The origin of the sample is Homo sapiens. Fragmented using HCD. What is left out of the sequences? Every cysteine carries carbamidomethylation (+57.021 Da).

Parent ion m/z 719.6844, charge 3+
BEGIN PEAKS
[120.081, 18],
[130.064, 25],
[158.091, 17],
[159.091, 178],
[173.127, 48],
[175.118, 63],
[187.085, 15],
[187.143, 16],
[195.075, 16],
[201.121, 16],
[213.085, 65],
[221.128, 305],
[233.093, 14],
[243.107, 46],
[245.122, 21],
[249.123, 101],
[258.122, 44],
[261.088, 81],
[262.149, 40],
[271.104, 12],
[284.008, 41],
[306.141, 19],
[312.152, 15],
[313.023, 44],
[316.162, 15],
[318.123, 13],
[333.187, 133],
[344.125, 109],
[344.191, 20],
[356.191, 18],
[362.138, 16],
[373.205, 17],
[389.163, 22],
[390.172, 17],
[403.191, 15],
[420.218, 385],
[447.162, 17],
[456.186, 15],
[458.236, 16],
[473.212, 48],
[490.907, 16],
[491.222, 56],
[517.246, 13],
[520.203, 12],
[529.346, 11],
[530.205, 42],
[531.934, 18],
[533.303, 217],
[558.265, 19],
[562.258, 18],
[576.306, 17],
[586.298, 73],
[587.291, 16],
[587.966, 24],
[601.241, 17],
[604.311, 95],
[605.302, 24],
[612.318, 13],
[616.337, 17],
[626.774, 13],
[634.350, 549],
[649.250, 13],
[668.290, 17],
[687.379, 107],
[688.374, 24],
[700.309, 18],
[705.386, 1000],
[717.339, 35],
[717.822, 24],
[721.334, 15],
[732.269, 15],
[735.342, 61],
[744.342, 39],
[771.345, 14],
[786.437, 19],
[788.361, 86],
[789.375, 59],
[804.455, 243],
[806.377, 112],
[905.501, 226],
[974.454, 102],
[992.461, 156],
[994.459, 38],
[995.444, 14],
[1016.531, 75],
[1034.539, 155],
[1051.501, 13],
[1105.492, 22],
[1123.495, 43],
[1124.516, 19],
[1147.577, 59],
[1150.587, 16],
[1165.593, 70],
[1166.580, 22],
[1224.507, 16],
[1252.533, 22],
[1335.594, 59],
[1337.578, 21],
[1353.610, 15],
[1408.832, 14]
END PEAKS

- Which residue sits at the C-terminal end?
  R, arginine.

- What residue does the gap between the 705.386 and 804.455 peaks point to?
  The interval measures 99.069 and matches valine (V), residue mass 99.068.

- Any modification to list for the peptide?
  Modifications to report: none.

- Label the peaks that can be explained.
  y1 +R: 175.12
y2 +S: 262.15
y3 +A: 333.19
y4 +S: 420.22
y5 +I: 533.30
y6 +T: 634.35
y7 +A: 705.39
y8 +V: 804.46
y9 +T: 905.50
y10 +E: 1034.54
y11 +M: 1165.59
b2 +TF: 249.12
b3 +G: 306.14
b5 +GQ: 491.22
b6 +I: 604.31
b7 +M: 735.34
b8 +A: 806.38
b9 +W: 992.46
b10 +M: 1123.50
b11 +E: 1252.53
b12 +T: 1353.61
y1-17: 158.09
y2-17: 245.12
y3-17: 316.16
y4-17: 403.19
y6-18: 616.34
y7-18: 687.38
y7-18(2+): 344.19
y8-18: 786.44
y10-18: 1016.53
y11-18: 1147.58
b5-18: 473.21
b6-18: 586.30
b6-17: 587.29
b7-18: 717.34
b8-18: 788.36
b9-18: 974.45
b10-18: 1105.49
b12-18: 1335.59
a2: 221.13
internal TV-28: 173.13
internal TV: 201.12
internal ME-28: 233.09
internal GGQ: 243.11
internal AW: 258.12
internal ME: 261.09
internal WM: 318.12
internal MET-18: 344.13
internal GGQI: 356.19
internal MET: 362.14
internal TVAT: 373.21
internal MAW: 389.16
internal FGGQ: 390.17
internal MAWM: 520.20
imm. F: 120.08
imm. W: 159.09

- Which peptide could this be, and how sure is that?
  TFGGQIMAWMETVATISASR, high, 99%

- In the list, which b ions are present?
  b2, b3, b5, b6, b7, b8, b9, b10, b11 and b12.

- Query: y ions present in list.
  y1, y2, y3, y4, y5, y6, y7, y8, y9, y10 and y11.